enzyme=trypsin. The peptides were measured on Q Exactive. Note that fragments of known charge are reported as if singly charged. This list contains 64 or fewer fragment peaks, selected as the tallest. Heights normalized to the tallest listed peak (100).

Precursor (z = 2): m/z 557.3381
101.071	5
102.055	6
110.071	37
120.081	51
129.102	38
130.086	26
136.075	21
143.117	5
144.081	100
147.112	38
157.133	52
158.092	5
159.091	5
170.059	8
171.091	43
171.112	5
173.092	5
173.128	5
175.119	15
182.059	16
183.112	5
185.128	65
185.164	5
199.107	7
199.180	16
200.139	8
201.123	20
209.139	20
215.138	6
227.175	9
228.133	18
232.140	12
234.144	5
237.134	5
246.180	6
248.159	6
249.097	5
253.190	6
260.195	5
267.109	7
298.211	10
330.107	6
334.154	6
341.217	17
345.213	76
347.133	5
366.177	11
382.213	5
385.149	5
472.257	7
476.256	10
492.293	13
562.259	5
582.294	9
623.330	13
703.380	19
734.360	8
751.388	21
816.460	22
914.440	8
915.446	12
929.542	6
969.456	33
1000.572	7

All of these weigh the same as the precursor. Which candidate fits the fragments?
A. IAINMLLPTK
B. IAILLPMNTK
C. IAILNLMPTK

C
b and y ions matched in the spectrum: 8 for A, 8 for B and 10 for C.

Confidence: very strong, 99%
Ion assignments: y1-H2O 129.102, y1-NH3 130.086, y1 147.112, a2 157.133, b2 185.128, y2 248.159, b3 298.211, ILN internal 341.217, y3 345.213, LNLM internal 472.257, y4 476.256, y6 703.380, y7 816.460, y8 929.542, y9 1000.572